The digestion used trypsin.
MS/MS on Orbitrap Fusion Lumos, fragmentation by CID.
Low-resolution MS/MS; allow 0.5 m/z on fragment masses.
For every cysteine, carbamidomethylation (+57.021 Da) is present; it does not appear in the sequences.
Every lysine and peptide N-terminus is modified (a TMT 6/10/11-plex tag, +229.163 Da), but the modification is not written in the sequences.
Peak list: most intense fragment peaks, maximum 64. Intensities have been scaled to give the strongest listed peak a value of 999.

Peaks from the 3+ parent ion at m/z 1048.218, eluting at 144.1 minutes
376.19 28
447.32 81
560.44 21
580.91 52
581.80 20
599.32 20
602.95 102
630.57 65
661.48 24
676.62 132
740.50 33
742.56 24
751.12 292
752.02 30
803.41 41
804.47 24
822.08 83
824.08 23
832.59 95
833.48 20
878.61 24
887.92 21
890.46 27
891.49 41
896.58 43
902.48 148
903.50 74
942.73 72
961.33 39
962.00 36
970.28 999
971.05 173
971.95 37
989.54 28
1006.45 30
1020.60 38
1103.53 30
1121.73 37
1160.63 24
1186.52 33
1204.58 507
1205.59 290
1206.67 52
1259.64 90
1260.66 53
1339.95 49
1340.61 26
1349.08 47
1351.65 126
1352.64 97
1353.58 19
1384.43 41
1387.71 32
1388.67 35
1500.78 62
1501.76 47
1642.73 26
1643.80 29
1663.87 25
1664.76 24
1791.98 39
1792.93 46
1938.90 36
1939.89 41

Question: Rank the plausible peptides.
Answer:
- LMSELVSNGVQIYQFPTDDDTIAK (prob. 99%)

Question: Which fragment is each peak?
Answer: 376.19 y1, 447.32 y2, 560.44 y3, 602.95 y9++, 661.48 y4, 676.62 y10++, 740.50 y11++, 751.12 b12++, 803.41 b5, 804.47 b5 isotope, 822.08 y12++, 832.59 b13++, 878.61 y13++, 891.49 y6, 896.58 b14++, 902.48 b6, 903.50 b6 isotope, 942.73 y14++, 970.28 b15++, 989.54 b7, 1006.45 y7, 1020.60 y16++, 1103.53 b8, 1160.63 b9, 1186.52 y9-H2O, 1204.58 y9, 1205.59 y9 isotope, 1259.64 b10, 1260.66 b10 isotope, 1351.65 y10, 1352.64 y10 isotope, 1387.71 b11, 1500.78 b12, 1501.76 b12 isotope, 1642.73 y12, 1643.80 y12 isotope, 1663.87 b13, 1664.76 b13 isotope, 1791.98 b14, 1792.93 b14 isotope, 1938.90 b15, 1939.89 b15 isotope

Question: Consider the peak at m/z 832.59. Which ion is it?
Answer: Peak m/z 832.59 -> b13++: the first 13 residues (LMSELVSNGVQIY), charge 2+.

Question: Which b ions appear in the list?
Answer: b5, b6, b7, b8, b9, b10, b11, b12, b13, b14 and b15.